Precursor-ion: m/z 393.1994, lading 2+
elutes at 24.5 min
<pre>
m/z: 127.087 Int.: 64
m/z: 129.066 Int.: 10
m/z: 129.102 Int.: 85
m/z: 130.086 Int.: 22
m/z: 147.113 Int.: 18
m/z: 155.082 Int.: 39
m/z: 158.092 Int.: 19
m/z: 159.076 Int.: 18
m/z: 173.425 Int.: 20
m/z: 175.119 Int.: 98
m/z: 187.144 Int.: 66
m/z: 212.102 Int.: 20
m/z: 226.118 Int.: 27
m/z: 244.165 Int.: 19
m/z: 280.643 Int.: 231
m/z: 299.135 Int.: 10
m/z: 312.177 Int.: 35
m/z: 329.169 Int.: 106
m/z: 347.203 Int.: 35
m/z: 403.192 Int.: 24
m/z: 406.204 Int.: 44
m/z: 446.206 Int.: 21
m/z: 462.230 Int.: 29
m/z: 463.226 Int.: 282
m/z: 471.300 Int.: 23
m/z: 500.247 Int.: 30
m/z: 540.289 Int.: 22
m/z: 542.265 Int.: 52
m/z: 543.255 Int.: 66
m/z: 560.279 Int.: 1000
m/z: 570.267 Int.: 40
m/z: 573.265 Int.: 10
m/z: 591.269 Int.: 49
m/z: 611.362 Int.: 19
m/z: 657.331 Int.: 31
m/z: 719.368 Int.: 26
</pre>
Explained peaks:
560.279,y6
463.226,y5
280.643,y6++
329.169,y7++
175.119,y1
543.255,y6-NH3
127.087,int GP-CO
542.265,y6-H2O
406.204,y4
155.082,int GP
657.331,y7
226.118,b3
212.102,int PGG
158.092,y1-NH3
129.066,b2
299.135,int PGGS
Possible identities:
* AGPPGGSSR, probability 0.99
Modifications: none
Calculated monoisotopic mass: 784.3828 Da
Mass error: +1.9 ppm
From protein: Cleavage and polyadenylation specificity factor subunit 6 (CPSF6, Q16630)
Location: 186-194
Protein's organism: Homo sapiens

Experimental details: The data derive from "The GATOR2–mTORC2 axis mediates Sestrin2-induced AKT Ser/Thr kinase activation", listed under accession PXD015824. Taxonomy: Homo sapiens. Experimental condition: strain: HepG2; material: cell lysate; extract: anti-Flag pull-down; time: 24 h after adenovirus. Protein cleavage by trypsin. Fragmentation by HCD; spectra measured on Orbitrap Fusion.